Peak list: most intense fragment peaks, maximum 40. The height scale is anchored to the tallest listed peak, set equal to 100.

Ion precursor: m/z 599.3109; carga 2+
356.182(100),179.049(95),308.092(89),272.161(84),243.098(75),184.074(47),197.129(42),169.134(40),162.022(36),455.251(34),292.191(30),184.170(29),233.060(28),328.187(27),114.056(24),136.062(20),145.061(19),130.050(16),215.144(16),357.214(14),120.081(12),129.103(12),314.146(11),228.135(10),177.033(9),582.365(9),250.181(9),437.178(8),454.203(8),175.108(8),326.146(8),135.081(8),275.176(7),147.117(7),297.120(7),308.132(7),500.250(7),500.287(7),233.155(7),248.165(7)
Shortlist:
- (+42.01)-AELVQGQSAPVG (0.99)
Modifications: acetylation on the N-terminus
Elemental formula: C51H84N14O19
Calculated monoisotopic mass: 1196.6037 Da
Precursor mass error: +2.9 ppm
Share of listed intensity explained: 35%
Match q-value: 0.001
Precursor neutral mass: 1196.607 Da
Order taken from the database: Q5-A9, V11-G12
Annotated peaks: 175.11 is y2; 272.16 is y3; 114.06 is b1; 243.10 is b2; 356.18 is b3; 455.25 is b4; 328.19 is a3; 314.15 is internal-QGQ

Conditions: Taxonomy: Mus musculus. Prep note: protease digestion skipped. The data were collected using HCD fragmentation.